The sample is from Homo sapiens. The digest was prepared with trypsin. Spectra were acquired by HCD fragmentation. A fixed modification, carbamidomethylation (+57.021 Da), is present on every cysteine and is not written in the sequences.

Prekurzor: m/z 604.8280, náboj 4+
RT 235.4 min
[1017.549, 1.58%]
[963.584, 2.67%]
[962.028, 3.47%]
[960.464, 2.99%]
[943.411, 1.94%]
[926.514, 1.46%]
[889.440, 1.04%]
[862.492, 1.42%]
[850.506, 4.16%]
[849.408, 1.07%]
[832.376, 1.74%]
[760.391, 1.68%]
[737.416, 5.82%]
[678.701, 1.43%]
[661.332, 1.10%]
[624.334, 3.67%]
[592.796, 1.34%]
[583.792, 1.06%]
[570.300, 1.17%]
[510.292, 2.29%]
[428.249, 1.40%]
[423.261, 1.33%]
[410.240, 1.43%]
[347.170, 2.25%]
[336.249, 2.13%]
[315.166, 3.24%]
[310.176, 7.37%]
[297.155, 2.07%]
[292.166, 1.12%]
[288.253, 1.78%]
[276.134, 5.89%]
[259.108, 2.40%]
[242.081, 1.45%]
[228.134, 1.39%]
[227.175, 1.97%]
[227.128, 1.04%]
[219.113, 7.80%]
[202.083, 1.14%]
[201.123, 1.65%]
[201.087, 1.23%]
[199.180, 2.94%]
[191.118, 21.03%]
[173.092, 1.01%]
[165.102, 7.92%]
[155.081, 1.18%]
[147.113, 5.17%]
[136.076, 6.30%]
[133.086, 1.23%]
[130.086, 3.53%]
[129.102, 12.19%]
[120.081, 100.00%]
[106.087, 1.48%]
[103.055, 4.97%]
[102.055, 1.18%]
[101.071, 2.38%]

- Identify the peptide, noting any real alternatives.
  FAFQAEVNRMMKLIINSLYK (very high)

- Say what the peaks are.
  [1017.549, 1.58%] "y17-17^2+"
[963.584, 2.67%] "y8"
[962.028, 3.47%] "y16^2+"
[960.464, 2.99%] "?"
[943.411, 1.94%] "?"
[926.514, 1.46%] "y15^2+"
[889.440, 1.04%] "?"
[862.492, 1.42%] "?"
[850.506, 4.16%] "y7"
[849.408, 1.07%] "?"
[832.376, 1.74%] "?"
[760.391, 1.68%] "?"
[737.416, 5.82%] "y6"
[678.701, 1.43%] "?"
[661.332, 1.10%] "?"
[624.334, 3.67%] "y5"
[592.796, 1.34%] "?"
[583.792, 1.06%] "?"
[570.300, 1.17%] "?"
[510.292, 2.29%] "y4"
[428.249, 1.40%] "int(IINS)"
[423.261, 1.33%] "y3"
[410.240, 1.43%] "?"
[347.170, 2.25%] "int(AFQ)"
[336.249, 2.13%] "?"
[315.166, 3.24%] "int(INS)"
[310.176, 7.37%] "y2"
[297.155, 2.07%] "int(INS-18)"
[292.166, 1.12%] "y2-18"
[288.253, 1.78%] "?"
[276.134, 5.89%] "int(FQ)"
[259.108, 2.40%] "?"
[242.081, 1.45%] "?"
[228.134, 1.39%] "int(IN)"
[227.175, 1.97%] "int(LI)"
[227.128, 1.04%] "?"
[219.113, 7.80%] "b2"
[202.083, 1.14%] "int(NS)"
[201.123, 1.65%] "int(SL)"
[201.087, 1.23%] "int(AE)"
[199.180, 2.94%] "int(LI-28)"
[191.118, 21.03%] "a2"
[173.092, 1.01%] "int(AE-28)"
[165.102, 7.92%] "?"
[155.081, 1.18%] "?"
[147.113, 5.17%] "y1"
[136.076, 6.30%] "imm Y"
[133.086, 1.23%] "?"
[130.086, 3.53%] "y1-17"
[129.102, 12.19%] "y1-18"
[120.081, 100.00%] "imm F"
[106.087, 1.48%] "?"
[103.055, 4.97%] "?"
[102.055, 1.18%] "imm E"
[101.071, 2.38%] "imm Q"